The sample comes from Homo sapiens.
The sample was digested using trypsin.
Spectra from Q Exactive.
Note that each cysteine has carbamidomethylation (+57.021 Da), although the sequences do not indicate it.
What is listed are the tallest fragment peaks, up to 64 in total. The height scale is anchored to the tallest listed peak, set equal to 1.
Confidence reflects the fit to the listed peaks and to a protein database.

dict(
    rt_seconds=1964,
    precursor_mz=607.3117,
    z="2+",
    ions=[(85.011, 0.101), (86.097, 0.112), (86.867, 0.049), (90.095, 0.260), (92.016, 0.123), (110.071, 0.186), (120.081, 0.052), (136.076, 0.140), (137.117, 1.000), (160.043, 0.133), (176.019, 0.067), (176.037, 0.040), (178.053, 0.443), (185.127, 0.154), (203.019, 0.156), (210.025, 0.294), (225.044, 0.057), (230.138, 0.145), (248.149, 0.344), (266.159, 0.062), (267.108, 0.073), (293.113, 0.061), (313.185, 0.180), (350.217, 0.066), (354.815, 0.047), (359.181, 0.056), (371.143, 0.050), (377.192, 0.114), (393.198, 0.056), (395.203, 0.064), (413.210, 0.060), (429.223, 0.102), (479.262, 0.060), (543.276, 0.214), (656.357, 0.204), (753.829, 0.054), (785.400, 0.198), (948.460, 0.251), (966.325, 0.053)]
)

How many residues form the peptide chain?
A total of 9 residues.

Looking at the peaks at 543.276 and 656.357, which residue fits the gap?
The separation is 113.081, consistent with leucine or isoleucine (L/I) at residue mass 113.084.

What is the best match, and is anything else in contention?
1. EK(+8)YEITEQR(+10) | confident

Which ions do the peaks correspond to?
185.127 [y1+ +R(+10)], 313.185 [y2+ +Q], 543.276 [y4+ +TE], 656.357 [y5+ +I], 785.400 [y6+ +E], 948.460 [y7+ +Y], 266.159 [b2+ +EK(+8)], 429.223 [b3+ +Y], 248.149 [b2-H2O+], 86.097 [imm L/I], 136.076 [imm Y]

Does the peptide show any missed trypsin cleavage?
Count: 0.

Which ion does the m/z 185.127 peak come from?
The peak at m/z 185.127 is the ion y1+, which here means the last residue (R), charge 1+.

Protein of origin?
Large ribosomal subunit protein eL6 (RPL6, Q02878), residues 238 to 246.

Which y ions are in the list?
y1, y2, y4, y5, y6 and y7.